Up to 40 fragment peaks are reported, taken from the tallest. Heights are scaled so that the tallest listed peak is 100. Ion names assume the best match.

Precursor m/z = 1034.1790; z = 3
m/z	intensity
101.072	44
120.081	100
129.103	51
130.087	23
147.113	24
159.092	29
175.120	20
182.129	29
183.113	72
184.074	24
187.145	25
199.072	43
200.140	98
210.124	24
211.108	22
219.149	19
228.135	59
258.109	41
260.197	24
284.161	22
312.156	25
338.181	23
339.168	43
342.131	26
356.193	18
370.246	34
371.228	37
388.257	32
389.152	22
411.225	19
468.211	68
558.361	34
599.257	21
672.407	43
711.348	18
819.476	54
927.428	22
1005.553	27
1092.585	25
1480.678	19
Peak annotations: a1 at 101.07 | imm. F at 120.08 | y1-18 at 129.10 | y1-17 at 130.09 | y1 at 147.11 | imm. W at 159.09 | a2 at 200.14 | b2-18 at 210.12 | b2-17 at 211.11 | b2 at 228.14 | internal-QE at 258.11 | y2 at 260.20 | b3-18 at 338.18 | b3-17 at 339.17 | b3 at 356.19 | y3-18 at 370.25 | y3-17 at 371.23 | y3 at 388.26 | internal-QEM at 389.15 | b4-17 at 468.21 | y5 at 558.36 | y6 at 672.41 | b6-18 at 711.35 | y7 at 819.48 | b8-18 at 927.43 | y8 at 1005.55 | y9 at 1092.59
Hits:
#1 QVQEMLTDKTSLFVDTGDSWFNGIQLK	fairly high, 90%
Molecular formula: C138H214N34O45S
Calculated monoisotopic mass: 3099.5223 Da
Explained intensity: 74%
Bonds covered: 10 of 26
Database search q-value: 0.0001
From protein: Pyruvate decarboxylase (cfp, P33287)
Location: 377-403
Neutral mass: 3099.515 Da

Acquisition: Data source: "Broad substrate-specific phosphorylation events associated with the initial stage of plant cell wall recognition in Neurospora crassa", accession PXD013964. The sample was prepared from Neurospora crassa. Sample conditions: strain: FGSC 2489; genotype: wild type; medium: Vogel's salts, pre-grown on 2% sucrose; treatment: D-xylose; dose: 2 mM; time: 2 minute. Digest: trypsin. Measured on Q Exactive.